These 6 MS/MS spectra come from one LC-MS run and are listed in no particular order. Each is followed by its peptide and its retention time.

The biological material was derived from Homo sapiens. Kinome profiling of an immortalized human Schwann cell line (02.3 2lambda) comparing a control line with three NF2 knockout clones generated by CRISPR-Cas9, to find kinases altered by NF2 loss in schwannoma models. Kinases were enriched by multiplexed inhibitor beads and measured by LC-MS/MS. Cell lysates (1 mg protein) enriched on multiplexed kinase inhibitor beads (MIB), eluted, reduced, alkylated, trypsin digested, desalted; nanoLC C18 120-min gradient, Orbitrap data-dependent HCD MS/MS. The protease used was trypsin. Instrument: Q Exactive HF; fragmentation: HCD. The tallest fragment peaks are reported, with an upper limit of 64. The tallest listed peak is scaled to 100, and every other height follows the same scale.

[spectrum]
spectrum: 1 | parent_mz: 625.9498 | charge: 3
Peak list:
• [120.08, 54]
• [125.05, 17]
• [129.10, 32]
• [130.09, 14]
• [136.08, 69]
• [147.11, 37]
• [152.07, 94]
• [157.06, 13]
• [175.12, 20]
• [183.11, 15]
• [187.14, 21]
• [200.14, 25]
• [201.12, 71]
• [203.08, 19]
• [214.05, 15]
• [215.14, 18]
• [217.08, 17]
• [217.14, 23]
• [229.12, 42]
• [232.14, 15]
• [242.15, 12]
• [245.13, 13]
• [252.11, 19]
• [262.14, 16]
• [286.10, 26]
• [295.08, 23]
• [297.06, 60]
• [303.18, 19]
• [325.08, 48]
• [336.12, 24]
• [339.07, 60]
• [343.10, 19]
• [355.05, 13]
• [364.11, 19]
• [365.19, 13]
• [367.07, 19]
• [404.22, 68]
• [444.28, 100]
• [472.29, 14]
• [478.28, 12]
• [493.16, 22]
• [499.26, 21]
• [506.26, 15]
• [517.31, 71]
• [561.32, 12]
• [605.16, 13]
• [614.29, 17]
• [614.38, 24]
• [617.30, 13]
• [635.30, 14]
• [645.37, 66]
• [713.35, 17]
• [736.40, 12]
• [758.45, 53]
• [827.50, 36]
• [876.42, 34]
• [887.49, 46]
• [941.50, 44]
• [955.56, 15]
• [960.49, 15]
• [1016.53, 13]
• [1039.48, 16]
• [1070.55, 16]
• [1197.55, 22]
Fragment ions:
ion	m/z
y1 +K	147.11
y4 +HTN	499.26
y5 +D	614.29
y6 +V	713.35
y7 +Y	876.42
y8 +Y	1039.48
y10 +GT	1197.55
b2 +VE	229.12
y1-H2O	129.10
y1-NH3	130.09
a2	201.12
Imm-F	120.08
Imm-Y	136.08
Match: VESSEFGTYYVDHTNK 99%
Probable co-eluting peptide: M(+15.99)M(+15.99)QGGVGIPSIK, charge 2, m/z 625.32; its peaks: b2 295.08, y4 444.28, y6 614.38, y9 827.50, y10 955.56
Retention time: 55.2 min

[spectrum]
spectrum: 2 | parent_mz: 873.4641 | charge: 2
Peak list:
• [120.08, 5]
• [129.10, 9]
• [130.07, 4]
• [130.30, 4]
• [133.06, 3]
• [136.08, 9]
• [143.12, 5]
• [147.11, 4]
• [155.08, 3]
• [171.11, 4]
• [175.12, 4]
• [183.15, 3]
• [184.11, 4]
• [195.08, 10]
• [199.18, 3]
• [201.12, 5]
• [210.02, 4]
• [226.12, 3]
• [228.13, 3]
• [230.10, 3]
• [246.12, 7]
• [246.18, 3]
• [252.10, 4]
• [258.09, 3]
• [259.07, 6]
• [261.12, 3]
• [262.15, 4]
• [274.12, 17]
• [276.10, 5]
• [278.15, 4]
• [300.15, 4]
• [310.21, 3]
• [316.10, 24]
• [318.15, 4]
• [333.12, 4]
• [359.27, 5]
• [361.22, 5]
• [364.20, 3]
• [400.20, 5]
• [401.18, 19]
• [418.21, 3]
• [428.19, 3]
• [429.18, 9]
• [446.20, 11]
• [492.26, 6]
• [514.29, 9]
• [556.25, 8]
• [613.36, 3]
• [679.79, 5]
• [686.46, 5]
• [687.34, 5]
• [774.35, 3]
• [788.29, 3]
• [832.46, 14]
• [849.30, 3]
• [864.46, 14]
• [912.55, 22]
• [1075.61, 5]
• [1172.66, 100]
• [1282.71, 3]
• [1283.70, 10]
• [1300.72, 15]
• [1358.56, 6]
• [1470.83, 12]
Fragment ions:
ion	m/z
y1 +R	175.12
y2 +S	262.15
y3 +V	361.22
y6 +ILV	686.46
y8 +PE	912.55
y9 +Y	1075.61
y10 +P	1172.66
y11 +Q	1300.72
y13 +GL	1470.83
b2 +QM(+15.99)	276.10
b3 +G	333.12
b4 +L	446.20
y11-H2O	1282.71
y11-NH3	1283.70
b2-H2O	258.09
b2-NH3	259.07
b3-NH3	316.10
b4-H2O	428.19
b4-NH3	429.18
b5-H2O	556.25
a4	418.21
prec-H2O²⁺	864.46
int(GL-CO)	143.12
int(GL)	171.11
int(QP)	226.12
int(PY)	261.12
int(M(+15.99)GL)	318.15
Imm-Y	136.08
Match: QM(+15.99)GLQPYPEILVVSR 99%
Retention time: 94.5 min

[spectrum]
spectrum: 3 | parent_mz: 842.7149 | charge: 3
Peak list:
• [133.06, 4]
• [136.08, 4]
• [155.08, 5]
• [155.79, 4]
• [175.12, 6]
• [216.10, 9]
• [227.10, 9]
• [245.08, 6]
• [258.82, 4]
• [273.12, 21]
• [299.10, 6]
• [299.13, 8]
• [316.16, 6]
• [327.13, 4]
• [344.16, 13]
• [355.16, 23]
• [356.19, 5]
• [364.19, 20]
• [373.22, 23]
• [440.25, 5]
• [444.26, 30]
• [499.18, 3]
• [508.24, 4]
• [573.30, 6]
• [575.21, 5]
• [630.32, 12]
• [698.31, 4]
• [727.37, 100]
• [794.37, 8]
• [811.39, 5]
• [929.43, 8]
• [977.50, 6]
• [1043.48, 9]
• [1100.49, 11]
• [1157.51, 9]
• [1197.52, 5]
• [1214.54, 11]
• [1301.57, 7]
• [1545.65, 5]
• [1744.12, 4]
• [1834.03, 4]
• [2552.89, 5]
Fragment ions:
ion	m/z
y1 +R	175.12
y3 +PT	373.22
y4 +A	444.26
y5 +E	573.30
y6 +G	630.32
y7 +P	727.37
y7²⁺	364.19
y9 +SD	929.43
y11 +GG	1043.48
y12 +G	1100.49
y13 +G	1157.51
y14 +G	1214.54
y15 +S	1301.57
y17 +DE	1545.65
b2 +TN	216.10
b3 +G	273.12
b4 +A	344.16
b7 +PEQ	698.31
b8 +I	811.39
y3-NH3	356.19
y14-NH3	1197.52
b4-NH3	327.13
b8-NH3	794.37
a4	316.16
int(PG)	155.08
int(PE)	227.10
int(DE)	245.08
int(PEQ)	355.16
Match: TNGAPEQIGLDESGGGGGSDPGEAPTR 99%
Retention time: 59.7 min

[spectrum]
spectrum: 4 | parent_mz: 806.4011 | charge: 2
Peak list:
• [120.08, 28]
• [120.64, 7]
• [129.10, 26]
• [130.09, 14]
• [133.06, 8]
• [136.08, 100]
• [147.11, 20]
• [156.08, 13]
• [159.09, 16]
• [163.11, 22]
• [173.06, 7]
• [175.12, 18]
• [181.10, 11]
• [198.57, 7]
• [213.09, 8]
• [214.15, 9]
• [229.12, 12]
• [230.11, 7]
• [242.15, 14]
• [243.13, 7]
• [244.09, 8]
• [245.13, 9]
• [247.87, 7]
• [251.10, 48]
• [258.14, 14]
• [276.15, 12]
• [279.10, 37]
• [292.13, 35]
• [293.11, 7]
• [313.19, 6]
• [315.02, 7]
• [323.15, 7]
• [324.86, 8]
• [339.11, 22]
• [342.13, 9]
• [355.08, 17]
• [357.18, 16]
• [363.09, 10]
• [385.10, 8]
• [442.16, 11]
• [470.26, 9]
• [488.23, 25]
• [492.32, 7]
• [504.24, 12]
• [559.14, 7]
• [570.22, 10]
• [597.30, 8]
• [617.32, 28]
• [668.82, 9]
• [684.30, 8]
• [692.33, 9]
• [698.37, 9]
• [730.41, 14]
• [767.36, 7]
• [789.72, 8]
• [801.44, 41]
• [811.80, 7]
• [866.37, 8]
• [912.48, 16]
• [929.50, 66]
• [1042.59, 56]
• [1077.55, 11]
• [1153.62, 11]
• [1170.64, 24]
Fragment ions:
ion	m/z
y1 +R	175.12
y4 +EAE	504.24
y5 +L	617.32
y6 +I	730.41
y7 +A	801.44
y8 +Q	929.50
y9 +L	1042.59
y10 +Q	1170.64
b2 +DY	279.10
b3 +Y	442.16
b4 +Q	570.22
y8-NH3	912.48
y10-NH3	1153.62
a2	251.10
int(QL-CO)	214.15
int(QL)	242.15
int(LE)	243.13
int(YQ)	292.13
int(LQA)	313.19
Imm-Y	136.08
Match: DYYQLQAILEAER 99%
Retention time: 109.4 min

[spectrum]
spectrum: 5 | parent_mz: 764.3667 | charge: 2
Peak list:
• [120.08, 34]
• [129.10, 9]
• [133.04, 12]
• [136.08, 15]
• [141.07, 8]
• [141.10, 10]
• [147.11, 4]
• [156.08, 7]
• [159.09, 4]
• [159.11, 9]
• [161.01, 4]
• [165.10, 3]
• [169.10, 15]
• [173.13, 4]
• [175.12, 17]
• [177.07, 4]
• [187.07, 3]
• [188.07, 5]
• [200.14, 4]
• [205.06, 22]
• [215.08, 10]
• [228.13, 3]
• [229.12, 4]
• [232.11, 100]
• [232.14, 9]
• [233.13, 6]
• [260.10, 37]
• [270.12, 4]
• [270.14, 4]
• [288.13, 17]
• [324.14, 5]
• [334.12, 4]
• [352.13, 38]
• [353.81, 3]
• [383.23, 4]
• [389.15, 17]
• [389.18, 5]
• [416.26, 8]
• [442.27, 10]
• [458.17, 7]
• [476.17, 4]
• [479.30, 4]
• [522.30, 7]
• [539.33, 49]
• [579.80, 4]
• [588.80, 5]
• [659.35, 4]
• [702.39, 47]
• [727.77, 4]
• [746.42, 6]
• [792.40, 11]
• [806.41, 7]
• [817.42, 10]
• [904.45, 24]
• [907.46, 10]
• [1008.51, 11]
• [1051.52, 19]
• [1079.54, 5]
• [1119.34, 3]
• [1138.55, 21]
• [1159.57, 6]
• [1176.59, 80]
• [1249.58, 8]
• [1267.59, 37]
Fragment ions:
ion	m/z
y1 +R	175.12
y3 +IQ	416.26
y5 +QD	659.35
y6 +F	806.41
y7 +T	907.46
y8 +T	1008.51
y9 +A	1079.54
y10 +P	1176.59
y10²⁺	588.80
b2 +M(+15.99)G	205.06
b3 +F	352.13
y10-NH3	1159.57
y10-H2O²⁺	579.80
b2-CH4SO	141.07
b3-CH4SO	288.13
b3-H2O	334.12
a2	177.07
a3	324.14
int(PAT)	270.14
Imm-F	120.08
Match: M(+15.99)GFPATTFQDIQR 99%
Retention time: 75.7 min

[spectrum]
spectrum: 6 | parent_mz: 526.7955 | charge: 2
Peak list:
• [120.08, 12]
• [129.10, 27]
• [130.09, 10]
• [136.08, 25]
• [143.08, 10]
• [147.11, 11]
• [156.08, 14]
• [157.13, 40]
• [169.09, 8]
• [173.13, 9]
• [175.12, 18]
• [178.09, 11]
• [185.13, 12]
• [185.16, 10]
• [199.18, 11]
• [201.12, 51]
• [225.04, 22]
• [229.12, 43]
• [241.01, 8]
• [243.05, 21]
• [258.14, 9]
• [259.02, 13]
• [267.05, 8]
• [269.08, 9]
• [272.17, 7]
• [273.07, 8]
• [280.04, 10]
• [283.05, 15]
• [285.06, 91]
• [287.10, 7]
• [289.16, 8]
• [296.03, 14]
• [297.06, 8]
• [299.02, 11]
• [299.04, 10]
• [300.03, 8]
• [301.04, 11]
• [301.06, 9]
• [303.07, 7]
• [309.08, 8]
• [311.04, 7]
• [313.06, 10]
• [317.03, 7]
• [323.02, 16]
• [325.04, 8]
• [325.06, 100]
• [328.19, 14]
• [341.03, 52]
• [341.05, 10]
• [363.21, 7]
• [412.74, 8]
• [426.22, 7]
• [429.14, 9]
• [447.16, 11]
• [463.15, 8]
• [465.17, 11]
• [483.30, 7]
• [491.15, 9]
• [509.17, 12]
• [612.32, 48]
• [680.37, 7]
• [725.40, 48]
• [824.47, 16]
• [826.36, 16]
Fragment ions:
ion	m/z
y1 +R	175.12
y2 +N	289.16
y3 +H	426.22
y5 +SV	612.32
y6 +L	725.40
y6²⁺	363.21
y7 +V	824.47
y7²⁺	412.74
b2 +DL	229.12
b3 +V	328.19
a2	201.12
Match: DLVLSVHNR 99%
Retention time: 42.8 min